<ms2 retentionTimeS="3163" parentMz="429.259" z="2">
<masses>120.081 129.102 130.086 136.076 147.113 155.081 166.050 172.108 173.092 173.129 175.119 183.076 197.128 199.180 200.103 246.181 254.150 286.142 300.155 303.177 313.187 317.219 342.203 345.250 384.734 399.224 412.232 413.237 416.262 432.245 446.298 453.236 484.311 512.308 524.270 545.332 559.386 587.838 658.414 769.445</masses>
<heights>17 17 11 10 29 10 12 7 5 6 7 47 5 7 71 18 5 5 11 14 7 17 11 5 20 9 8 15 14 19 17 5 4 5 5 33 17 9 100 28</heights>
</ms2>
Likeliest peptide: AQLLDAVK (very high, 99%)
PTMs: none
Matched intensity: 73%
Backbone bonds with an ion: 6 of 7
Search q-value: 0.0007
Order not shown by the fragments: A1-Q2
Assignments:
129.10 y1-18
130.09 y1-17
147.11 y1
172.11 a2
183.08 b2-17
200.10 b2
246.18 y2
286.14 int(DAV)
300.16 int(LDA)
313.19 b3
317.22 y3
342.20 int(LLD)
384.73 y7-18^2
399.22 int(LDAV)
413.24 int(LLDA)
432.25 y4
524.27 b5-17
545.33 y5
658.41 y6
769.45 y7-17

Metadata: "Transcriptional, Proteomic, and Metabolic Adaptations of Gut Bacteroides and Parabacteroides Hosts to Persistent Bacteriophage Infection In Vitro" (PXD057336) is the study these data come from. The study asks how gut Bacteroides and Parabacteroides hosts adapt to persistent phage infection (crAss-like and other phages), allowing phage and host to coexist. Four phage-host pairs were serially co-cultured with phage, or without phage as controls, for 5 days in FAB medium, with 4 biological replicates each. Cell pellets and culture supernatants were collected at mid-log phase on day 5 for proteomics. Protease used: trypsin. For these measurements the instrument was Orbitrap Exploris 480 and fragmentation was done by HCD.